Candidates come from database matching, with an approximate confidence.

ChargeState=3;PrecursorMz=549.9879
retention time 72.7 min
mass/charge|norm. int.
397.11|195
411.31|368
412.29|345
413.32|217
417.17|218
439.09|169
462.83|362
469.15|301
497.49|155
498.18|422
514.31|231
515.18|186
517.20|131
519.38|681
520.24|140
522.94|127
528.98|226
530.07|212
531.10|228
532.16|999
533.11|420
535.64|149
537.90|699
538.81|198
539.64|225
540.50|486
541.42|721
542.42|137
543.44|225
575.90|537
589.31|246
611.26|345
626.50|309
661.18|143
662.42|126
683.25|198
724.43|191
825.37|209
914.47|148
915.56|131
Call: RVVMPLEVILTSYK, probability 90%
Modified residues: none
Molecular formula: C76H130N18O20S
Theoretical neutral mass: 1646.9429 Da
Intensity explained: 28%
Backbone bonds with an ion: 5 of 13
Neutral mass: 1646.942 Da
Residues the ladder does not order: R1-E7, S12-K14
Assigned peaks:
397.11: y3+
498.18: y4+
611.26: y5+
724.43: y6+
825.37: b7+
462.83: b8++
519.38: b9++
575.90: b10++
626.50: b11++

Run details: The protease used was trypsin. For these spectra the fragmentation method was CID. Fragment masses are of low resolution, good to about 0.5 m/z.